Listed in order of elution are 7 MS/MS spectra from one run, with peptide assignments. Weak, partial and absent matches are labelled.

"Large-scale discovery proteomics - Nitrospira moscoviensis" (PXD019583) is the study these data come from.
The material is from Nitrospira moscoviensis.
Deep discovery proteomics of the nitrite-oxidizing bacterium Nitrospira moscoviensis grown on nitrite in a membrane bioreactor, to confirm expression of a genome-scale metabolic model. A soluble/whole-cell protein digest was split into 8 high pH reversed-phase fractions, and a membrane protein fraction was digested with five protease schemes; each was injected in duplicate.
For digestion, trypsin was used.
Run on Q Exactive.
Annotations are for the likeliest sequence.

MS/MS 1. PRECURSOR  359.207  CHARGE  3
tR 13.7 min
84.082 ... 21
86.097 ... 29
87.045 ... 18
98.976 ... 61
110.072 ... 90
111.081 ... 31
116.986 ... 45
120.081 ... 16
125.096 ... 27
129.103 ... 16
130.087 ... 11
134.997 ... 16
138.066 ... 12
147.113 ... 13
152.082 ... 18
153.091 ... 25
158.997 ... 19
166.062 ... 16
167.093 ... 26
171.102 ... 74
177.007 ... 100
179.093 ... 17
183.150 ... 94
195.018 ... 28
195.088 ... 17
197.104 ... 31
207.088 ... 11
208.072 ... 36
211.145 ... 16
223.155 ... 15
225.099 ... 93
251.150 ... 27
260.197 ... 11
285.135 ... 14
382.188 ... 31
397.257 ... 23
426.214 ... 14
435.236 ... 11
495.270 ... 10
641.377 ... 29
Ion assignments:
147.11  y1
260.20  y2
397.26  y3
641.38  y5
225.10  b2
435.24  b4
129.10  y1-H2O
130.09  y1-NH3
207.09  b2-H2O
197.10  a2
382.19  internal PFH
495.27  internal LPFH
84.08  imm. K-NH3
86.10  imm. L/I
110.07  imm. H
120.08  imm. F
Candidate peptides:
- SHPLPFHLK (99%)
Calculated monoisotopic mass: 1074.5974 Da
Share of listed intensity explained: 37%
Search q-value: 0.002
Precursor neutral mass: 1074.599 Da
Specificity: one end was not made by the enzyme

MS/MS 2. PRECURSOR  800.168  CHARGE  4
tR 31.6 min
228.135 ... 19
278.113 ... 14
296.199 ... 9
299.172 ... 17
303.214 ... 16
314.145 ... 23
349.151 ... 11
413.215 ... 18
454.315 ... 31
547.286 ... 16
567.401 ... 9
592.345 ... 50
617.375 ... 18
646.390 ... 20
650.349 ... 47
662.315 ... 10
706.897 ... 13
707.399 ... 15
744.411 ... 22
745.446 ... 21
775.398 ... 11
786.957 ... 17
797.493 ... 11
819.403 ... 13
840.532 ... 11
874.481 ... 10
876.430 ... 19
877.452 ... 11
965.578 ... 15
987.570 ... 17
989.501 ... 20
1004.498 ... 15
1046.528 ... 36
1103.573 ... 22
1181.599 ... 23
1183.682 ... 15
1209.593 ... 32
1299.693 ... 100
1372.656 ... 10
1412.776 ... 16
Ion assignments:
303.21  y2
547.29  y4
662.32  y5
775.40  y6
1004.50  y8
1103.57  y9
1299.69  y11
650.35  y11++
1412.78  y12
706.90  y12++
454.32  b4
617.38  b5
874.48  b7
989.50  b8
1046.53  b9
1209.59  b10
1372.66  b11
1181.60  a10
228.14  internal QV
278.11  internal YN
296.20  internal PVV
299.17  internal AQV
314.15  internal NAQ
349.15  internal YNA
413.22  internal NAQV
707.40  y12++ 13C
Candidate peptides:
- IRLAYQEDGYYNAQVIPVVQTLDEDRK via the M+1 peak (95%)
Calculated monoisotopic mass: 3195.6200 Da
Share of listed intensity explained: 69%
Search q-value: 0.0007
Precursor neutral mass: 3196.643 Da (M+1 peak)

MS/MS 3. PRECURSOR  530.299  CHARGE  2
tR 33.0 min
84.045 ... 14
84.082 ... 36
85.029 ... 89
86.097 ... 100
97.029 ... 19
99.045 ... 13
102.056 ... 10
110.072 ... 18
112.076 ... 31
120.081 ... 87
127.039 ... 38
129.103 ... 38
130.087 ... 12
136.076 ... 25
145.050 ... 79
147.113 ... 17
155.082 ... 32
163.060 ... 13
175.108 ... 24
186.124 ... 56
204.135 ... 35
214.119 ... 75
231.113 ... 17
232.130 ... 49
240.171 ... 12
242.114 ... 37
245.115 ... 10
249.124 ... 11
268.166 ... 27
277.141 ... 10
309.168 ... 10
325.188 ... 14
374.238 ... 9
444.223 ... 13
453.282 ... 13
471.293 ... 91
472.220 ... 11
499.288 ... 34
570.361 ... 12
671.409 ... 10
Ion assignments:
147.11  y1
204.14  y2
374.24  y4
471.29  y5
570.36  y6
671.41  y7
242.11  b2
129.10  y1-H2O
130.09  y1-NH3
186.12  y2-H2O
472.22  b4-H2O
214.12  a2
268.17  internal PGI
325.19  internal PGIG
84.08  imm. K-NH3
86.10  imm. L/I
120.08  imm. F
Candidate peptides:
- (fo)-NVFTVPGIGK (85%)
Calculated monoisotopic mass: 1058.5760 Da
Share of listed intensity explained: 53%
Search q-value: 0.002
Precursor neutral mass: 1058.583 Da

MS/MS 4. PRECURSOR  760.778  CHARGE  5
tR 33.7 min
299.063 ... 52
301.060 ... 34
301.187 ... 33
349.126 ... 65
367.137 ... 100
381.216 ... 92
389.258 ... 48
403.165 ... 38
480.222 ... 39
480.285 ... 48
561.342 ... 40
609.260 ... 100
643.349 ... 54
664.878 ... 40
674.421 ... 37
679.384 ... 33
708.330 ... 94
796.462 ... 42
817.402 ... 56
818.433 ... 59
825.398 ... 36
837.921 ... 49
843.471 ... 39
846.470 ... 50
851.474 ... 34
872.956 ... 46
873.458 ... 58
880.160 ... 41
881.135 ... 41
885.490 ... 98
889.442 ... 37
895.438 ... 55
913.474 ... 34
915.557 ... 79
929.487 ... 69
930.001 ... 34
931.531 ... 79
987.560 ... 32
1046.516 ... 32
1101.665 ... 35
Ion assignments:
381.22  y3
480.29  y4
643.35  y5
837.92  y14++
895.44  y15++
1046.52  y18++
367.14  b3
480.22  b4
609.26  b5
708.33  b6
349.13  b3-H2O
Candidate peptides:
- NDHIEVWYTHLNLASSKDNWYRGAQGVYVFSK via the M+2 peak (75%)
- NDHIEVWYTHLN(deam)LASSKDNWYRGAQGVYVFSK via the M+1 peak (10%)
The 1 Da shift has two readings: isotope or deamidation.
Precursor neutral mass: 3798.854 Da (M+2 peak)

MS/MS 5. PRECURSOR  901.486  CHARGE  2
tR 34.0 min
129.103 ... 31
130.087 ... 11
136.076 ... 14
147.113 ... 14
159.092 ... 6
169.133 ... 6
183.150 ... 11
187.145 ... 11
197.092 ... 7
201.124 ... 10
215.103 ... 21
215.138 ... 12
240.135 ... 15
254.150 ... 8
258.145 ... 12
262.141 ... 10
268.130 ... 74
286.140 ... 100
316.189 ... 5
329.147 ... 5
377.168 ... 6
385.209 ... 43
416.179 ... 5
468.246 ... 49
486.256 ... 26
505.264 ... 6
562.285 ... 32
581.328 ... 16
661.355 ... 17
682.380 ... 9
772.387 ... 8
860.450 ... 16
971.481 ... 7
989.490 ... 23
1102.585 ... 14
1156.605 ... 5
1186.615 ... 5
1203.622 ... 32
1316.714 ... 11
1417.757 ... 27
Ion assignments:
147.11  y1
262.14  y2
377.17  y3
505.26  y4
562.29  y5
661.36  y6
860.45  y8
989.49  y9
1102.59  y10
1203.62  y11
1316.71  y12
1417.76  y13
215.10  b2
286.14  b3
385.21  b4
486.26  b5
129.10  y1-H2O
130.09  y1-NH3
772.39  y7-NH3
971.48  y9-H2O
197.09  b2-H2O
268.13  b3-H2O
468.25  b5-H2O
581.33  b6-H2O
682.38  b7-H2O
258.15  a3
187.15  internal TL-CO
201.12  internal VT
215.14  internal TL
316.19  internal TLT
329.15  internal EAQ
416.18  internal GKDD
Candidate peptides:
- (fo)-VSAVTLTIEAQVGKDDK (90%)
Calculated monoisotopic mass: 1800.9469 Da
Share of listed intensity explained: 91%
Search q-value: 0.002
Precursor neutral mass: 1800.957 Da

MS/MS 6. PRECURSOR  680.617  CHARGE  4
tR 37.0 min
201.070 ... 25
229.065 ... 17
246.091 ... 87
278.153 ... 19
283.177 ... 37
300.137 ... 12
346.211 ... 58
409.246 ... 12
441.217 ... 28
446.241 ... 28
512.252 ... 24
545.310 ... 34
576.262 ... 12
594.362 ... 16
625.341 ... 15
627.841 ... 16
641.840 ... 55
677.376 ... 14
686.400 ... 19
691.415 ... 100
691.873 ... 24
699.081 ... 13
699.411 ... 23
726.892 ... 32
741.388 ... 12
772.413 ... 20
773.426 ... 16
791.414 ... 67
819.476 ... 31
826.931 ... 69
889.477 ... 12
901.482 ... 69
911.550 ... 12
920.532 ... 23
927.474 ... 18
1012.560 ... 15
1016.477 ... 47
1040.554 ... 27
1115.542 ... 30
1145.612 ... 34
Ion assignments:
409.25  y3
594.36  y5
691.42  y6
346.21  y6++
819.48  y8
686.40  b5
773.43  b6
901.48  b7
1145.61  b9
641.84  b10++
726.89  b12++
791.41  b13++
826.93  b14++
278.15  b4-H2O++
283.18  internal PGK
446.24  internal PGKY
545.31  internal PGKYV
Candidate peptides:
- (fo)-IQRFLSQPFHVAEAFTGAPGKYVK (70%)
Precursor neutral mass: 2718.439 Da

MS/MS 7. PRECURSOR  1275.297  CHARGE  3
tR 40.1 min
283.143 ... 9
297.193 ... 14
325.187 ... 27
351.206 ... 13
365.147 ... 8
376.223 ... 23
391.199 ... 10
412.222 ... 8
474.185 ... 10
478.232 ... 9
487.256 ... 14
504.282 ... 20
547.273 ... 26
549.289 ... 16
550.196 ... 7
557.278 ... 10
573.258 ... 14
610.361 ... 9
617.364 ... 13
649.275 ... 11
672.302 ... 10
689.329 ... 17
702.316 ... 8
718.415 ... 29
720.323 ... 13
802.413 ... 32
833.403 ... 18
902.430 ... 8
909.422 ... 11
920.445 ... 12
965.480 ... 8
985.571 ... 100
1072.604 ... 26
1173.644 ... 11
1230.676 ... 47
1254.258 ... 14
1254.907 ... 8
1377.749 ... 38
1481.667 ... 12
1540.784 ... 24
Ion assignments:
376.22  y4
504.28  y5
617.36  y6
718.42  y7
985.57  y10
1072.60  y11
1173.64  y12
1230.68  y13
1377.75  y14
1540.78  y15
474.19  b5
573.26  b6
720.32  b7
833.40  b8
920.45  b9
1481.67  b13
487.26  y5-NH3
702.32  b7-H2O
902.43  b9-H2O
325.19  internal VPGA
365.15  internal SYN
391.20  internal YNL
412.22  internal PGAVS
478.23  internal SYNL
550.20  internal SWM(ox)E
610.36  internal PGLTLQ
Candidate peptides:
- AGDTEVFLSWM(ox)EVPGAVSYNLYFGTSPGLTLQGATK via the M+1 peak (85%)
Calculated monoisotopic mass: 3821.8498 Da
Share of listed intensity explained: 72%
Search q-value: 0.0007
Precursor neutral mass: 3822.869 Da (M+1 peak)